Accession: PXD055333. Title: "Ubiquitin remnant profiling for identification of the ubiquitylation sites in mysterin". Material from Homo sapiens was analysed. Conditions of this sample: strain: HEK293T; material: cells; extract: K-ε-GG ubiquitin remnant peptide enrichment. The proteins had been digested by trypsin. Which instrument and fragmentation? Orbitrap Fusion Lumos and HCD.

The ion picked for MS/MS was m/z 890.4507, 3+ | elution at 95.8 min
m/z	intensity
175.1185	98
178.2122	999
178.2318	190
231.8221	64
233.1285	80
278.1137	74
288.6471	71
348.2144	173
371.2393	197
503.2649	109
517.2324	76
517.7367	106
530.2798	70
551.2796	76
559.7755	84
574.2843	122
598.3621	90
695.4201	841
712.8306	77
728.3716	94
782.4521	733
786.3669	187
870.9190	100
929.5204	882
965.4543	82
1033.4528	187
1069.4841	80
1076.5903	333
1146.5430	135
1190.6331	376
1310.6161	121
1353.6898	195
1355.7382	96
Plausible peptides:
- GLPYK[GG]ATENDIYNFFSPLNPVR	90%
Formula: C123H181N31O36; Monoisotopic mass: 2668.3286 Da; Explained intensity: 59%; Bonds covered: 9 of 21; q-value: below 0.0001; Protein's organism: Homo sapiens
Fragment ions:
y1: 175.12
y3: 371.24
y5: 598.36
y6: 695.42
y6^2: 348.21
y7: 782.45
y8: 929.52
y9: 1076.59
y10: 1190.63
y11: 1353.69
b14^2: 870.92
y9-NH3^2: 530.28
int YN: 278.11
int PYK[GG]: 503.26